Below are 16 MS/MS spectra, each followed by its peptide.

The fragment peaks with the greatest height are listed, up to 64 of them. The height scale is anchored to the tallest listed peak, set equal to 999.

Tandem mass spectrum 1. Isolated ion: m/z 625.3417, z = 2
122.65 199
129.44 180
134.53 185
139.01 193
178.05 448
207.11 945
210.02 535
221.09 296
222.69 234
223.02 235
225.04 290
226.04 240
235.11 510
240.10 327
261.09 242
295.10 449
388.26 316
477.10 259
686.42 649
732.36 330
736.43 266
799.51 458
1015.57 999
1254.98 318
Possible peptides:
#1 SFSELGLQQLK [90%]
Modified residues: none
Calculated mass: 1248.6714 Da
Precursor neutral mass: 1248.669 Da
Peak assignments:
207.11 a2
235.11 b2
388.26 y3
686.42 y6
799.51 y7
1015.57 y9

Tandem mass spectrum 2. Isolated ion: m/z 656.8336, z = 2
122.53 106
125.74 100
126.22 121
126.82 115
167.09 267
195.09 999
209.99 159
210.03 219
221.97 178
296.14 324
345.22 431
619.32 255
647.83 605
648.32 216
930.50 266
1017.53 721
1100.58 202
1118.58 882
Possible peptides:
#1 GHTSGVNTVDGIR [90%]
Modified residues: none
Calculated mass: 1311.6531 Da
Precursor neutral mass: 1311.653 Da
Peak assignments:
167.09 a2
195.09 b2
296.14 b3
345.22 y3
619.32 y12-H2O++
647.83 precursor-H2O++
648.32 precursor-NH3++
930.50 y9
1017.53 y10
1100.58 y11-H2O
1118.58 y11

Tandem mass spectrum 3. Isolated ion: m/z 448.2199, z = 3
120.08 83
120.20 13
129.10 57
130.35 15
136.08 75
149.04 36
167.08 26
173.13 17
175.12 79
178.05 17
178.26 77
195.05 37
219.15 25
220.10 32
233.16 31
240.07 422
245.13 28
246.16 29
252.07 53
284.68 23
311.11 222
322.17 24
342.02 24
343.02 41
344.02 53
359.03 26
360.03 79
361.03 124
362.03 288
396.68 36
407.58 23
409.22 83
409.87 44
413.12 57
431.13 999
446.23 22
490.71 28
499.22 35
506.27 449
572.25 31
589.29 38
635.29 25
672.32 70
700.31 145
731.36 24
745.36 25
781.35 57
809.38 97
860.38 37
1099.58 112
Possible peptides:
#1 DRWNQHPYAR [98%]
Modified residues: none
Calculated mass: 1341.6327 Da
Precursor neutral mass: 1341.638 Da
Peak assignments:
136.08 imm. Y
175.12 y1
245.13 y4-NH3++
246.16 y2
322.17 y5++
409.22 y3
409.87 y9+++
506.27 y4
572.25 b4
672.32 a5
700.31 b5

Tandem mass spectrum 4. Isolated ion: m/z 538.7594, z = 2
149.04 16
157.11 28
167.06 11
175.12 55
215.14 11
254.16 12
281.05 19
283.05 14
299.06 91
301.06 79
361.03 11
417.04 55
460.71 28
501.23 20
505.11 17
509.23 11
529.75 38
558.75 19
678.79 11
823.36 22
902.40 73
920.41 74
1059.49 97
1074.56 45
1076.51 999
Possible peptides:
#1 RPPGESYDR [90%]
Modified residues: none
Calculated mass: 1075.5047 Da
Precursor neutral mass: 1075.504 Da
Peak assignments:
157.11 y1-H2O
175.12 y1
254.16 b2
460.71 y8++
529.75 precursor-H2O++
823.36 y7
902.40 b8
920.41 y8
1076.51 precursor

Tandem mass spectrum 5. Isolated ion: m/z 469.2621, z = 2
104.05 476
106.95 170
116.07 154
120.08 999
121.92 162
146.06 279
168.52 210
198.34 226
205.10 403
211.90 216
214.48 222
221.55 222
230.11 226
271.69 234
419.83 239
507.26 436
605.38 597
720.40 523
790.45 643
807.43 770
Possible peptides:
#1 FGLITQMK [90%]
Modified residues: none
Calculated mass: 936.5103 Da
Precursor neutral mass: 936.510 Da
Peak assignments:
104.05 imm. M
120.08 imm. F
205.10 b2
507.26 y4
790.45 y7

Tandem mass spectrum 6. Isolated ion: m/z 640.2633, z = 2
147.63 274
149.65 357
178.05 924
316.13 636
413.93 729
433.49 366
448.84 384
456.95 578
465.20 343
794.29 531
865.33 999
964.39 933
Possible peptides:
#1 WEVAC[+57.0215]C[+57.0215]PSDR [90%]
Modified residues: carbamidomethylation on C5 and carbamidomethylation on C6
Calculated mass: 1278.5121 Da
Precursor neutral mass: 1278.512 Da
Peak assignments:
316.13 b2
794.29 y6
865.33 y7
964.39 y8

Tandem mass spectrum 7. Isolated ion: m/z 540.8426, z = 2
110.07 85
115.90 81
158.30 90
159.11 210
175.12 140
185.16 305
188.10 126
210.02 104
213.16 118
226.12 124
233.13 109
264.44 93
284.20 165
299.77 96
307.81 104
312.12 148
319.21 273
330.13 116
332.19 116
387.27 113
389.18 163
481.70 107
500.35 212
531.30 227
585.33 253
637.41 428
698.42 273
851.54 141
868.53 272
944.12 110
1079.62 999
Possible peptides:
#1 LVAVIGPVGAGK [90%]
Modified residues: none
Calculated mass: 1079.6703 Da
Precursor neutral mass: 1079.671 Da
Peak assignments:
185.16 a2
213.16 b2
284.20 b3
332.19 y4
585.33 y7
698.42 y8
868.53 y10

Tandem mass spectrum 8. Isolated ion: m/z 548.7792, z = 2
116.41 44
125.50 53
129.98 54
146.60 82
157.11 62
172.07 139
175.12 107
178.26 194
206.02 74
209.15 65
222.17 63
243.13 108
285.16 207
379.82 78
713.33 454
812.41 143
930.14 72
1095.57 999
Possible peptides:
#1 GNLVASAGHDR [90%]
Modified residues: none
Calculated mass: 1095.5421 Da
Precursor neutral mass: 1095.544 Da
Peak assignments:
172.07 b2
175.12 y1
285.16 b3
713.33 y7
812.41 y8

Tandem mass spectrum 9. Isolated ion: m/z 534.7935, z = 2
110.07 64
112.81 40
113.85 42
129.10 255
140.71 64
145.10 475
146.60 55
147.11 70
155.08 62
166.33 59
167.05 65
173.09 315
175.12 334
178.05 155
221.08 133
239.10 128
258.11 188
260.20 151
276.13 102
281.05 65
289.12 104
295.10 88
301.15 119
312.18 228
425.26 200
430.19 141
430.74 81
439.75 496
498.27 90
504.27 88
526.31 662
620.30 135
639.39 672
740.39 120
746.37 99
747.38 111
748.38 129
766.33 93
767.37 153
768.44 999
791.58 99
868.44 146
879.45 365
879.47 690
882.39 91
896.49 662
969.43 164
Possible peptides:
#1 TAQEITIHR [99%]
Modified residues: none
Calculated mass: 1067.5724 Da
Precursor neutral mass: 1067.572 Da
Peak assignments:
110.07 imm. H
145.10 a2
155.08 b2-H2O
173.09 b2
175.12 y1
258.11 internal QE
301.15 b3
312.18 y2
425.26 y3
430.19 b4
439.75 y7-H2O++
526.31 y4
639.39 y5
768.44 y6
879.47 y7-NH3
896.49 y7

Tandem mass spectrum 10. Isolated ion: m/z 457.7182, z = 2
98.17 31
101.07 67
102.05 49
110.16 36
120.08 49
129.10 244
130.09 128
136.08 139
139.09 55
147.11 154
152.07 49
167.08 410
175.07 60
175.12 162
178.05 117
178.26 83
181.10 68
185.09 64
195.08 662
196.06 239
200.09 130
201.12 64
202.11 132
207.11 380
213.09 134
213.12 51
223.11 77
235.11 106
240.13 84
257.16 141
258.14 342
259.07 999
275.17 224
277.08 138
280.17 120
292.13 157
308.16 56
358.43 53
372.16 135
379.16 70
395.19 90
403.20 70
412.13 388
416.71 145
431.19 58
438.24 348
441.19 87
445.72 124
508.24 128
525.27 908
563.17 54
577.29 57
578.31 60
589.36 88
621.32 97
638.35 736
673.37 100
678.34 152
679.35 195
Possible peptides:
#1 EM[+15.9949]LSYQK [99%]
Modified residues: oxidation on M2
Calculated mass: 913.4215 Da
Precursor neutral mass: 913.422 Da
Peak assignments:
101.07 imm. Q
102.05 a1
129.10 y1-H2O
130.09 y1-NH3
136.08 imm. Y
147.11 y1
201.12 internal LS
213.09 b2-CH4SO
257.16 y2-H2O
258.14 y2-NH3
259.07 b2-H2O
275.17 y2
277.08 b2
292.13 internal YQ
372.16 b3-H2O
379.16 internal SYQ
438.24 y3
508.24 y4-NH3
525.27 y4
621.32 y5-NH3
638.35 y5

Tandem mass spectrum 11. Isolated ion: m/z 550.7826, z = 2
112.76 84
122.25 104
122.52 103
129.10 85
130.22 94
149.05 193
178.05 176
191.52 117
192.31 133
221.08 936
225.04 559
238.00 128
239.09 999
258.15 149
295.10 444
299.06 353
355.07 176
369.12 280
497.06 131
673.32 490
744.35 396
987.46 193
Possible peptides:
#1 LGSVAPQGEDK [90%]
Modified residues: none
Calculated mass: 1099.5510 Da
Precursor neutral mass: 1099.551 Da
Peak assignments:
129.10 y1-H2O
258.15 b3
673.32 y6
744.35 y7
987.46 y10

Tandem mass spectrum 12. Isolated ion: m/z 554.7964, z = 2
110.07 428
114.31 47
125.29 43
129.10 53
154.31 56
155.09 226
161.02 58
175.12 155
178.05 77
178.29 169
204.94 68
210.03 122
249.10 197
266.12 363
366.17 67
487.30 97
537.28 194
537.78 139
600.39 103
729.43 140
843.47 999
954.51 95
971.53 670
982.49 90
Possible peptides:
#1 HQNEIQAIR [99%]
Modified residues: none
Calculated mass: 1107.5785 Da
Precursor neutral mass: 1107.578 Da
Peak assignments:
110.07 imm. H
175.12 y1
249.10 b2-NH3
266.12 b2
487.30 y4
600.39 y5
729.43 y6
843.47 y7
954.51 y8-NH3
971.53 y8

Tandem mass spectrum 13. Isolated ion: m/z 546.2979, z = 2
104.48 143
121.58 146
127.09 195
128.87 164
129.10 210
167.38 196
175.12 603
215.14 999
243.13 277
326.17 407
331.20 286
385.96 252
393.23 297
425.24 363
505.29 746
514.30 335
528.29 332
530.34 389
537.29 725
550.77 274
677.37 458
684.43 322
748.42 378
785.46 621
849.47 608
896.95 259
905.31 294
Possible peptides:
#1 ELTAM[+15.9949]VQKR [99%]
Modified residues: oxidation on M5
Calculated mass: 1090.5805 Da
Precursor neutral mass: 1090.581 Da
Peak assignments:
175.12 y1
215.14 a2
243.13 b2
326.17 b3-H2O
393.23 y7-CH4SO++
425.24 y7++
514.30 precursor-CH4SO++
530.34 y4
537.29 precursor-H2O++
677.37 y5
748.42 y6
785.46 y7-CH4SO
849.47 y7

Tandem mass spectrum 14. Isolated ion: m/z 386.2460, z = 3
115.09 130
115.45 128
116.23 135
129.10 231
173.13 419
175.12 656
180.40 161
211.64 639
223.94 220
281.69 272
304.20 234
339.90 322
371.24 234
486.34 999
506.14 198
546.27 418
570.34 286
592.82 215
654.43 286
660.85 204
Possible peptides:
#1 KKVM[+15.9949]PAVVIR [90%]
Modified residues: oxidation on M4
Calculated mass: 1155.7162 Da
Precursor neutral mass: 1155.716 Da
Peak assignments:
129.10 b2++
175.12 y1
486.34 y4
654.43 y6

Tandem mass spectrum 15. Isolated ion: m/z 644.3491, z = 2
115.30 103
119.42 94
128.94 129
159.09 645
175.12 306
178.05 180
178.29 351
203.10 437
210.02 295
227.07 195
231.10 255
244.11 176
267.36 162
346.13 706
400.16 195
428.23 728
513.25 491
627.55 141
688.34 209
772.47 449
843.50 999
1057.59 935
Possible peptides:
#1 TEDVAEQVIKR [99%]
Modified residues: none
Calculated mass: 1286.6830 Da
Precursor neutral mass: 1286.684 Da
Peak assignments:
175.12 y1
203.10 a2
231.10 b2
346.13 b3
772.47 y6
843.50 y7
1057.59 y9

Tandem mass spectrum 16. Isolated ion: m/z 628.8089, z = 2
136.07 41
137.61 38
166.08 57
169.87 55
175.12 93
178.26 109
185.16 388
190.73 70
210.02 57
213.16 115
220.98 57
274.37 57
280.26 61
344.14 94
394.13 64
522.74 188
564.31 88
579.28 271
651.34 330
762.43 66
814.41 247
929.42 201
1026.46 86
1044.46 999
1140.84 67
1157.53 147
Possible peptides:
#1 VLDDYSSSSKR [99%]
Modified residues: none
Calculated mass: 1255.6044 Da
Precursor neutral mass: 1255.603 Da
Peak assignments:
136.07 imm. Y
175.12 y1
185.16 a2
213.16 b2
344.14 internal LDD
522.74 y9++
564.31 y5
579.28 y10++
651.34 y6
814.41 y7
929.42 y8
1026.46 y9-H2O
1044.46 y9
1157.53 y10

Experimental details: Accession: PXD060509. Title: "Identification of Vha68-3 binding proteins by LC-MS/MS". The sample material stems from Drosophila melanogaster. Cleavage enzyme: trypsin. Measured on Orbitrap Fusion Lumos. Fragments with a clear isotope pattern were recalculated as singly charged ions.